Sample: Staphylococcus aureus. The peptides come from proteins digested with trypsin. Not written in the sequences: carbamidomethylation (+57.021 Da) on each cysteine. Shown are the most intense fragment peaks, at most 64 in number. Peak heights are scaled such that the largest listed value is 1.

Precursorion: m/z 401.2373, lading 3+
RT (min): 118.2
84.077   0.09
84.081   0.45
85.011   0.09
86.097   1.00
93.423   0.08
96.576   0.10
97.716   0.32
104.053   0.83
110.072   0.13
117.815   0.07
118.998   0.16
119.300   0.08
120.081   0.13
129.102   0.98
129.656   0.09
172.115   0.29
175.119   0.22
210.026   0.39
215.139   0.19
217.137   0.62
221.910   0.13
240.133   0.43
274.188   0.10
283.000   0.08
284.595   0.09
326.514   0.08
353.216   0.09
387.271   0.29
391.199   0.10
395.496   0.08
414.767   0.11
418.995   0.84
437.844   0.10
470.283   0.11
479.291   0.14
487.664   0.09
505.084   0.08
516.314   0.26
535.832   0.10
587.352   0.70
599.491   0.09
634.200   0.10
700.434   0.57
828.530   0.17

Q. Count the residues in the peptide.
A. 10 residues.

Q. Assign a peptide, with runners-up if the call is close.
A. MIEKIAELVR, 0.99

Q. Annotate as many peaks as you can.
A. [(175.119, "y1"), (274.188, "y2"), (387.271, "y3"), (516.314, "y4"), (587.352, "y5"), (700.434, "y6"), (828.530, "y7"), (414.767, "y7^2"), (479.291, "y8^2"), (535.832, "y9^2"), (470.283, "y8-H2O^2"), (217.137, "a2"), (84.081, "imm K-NH3"), (86.097, "imm L/I"), (104.053, "imm M")]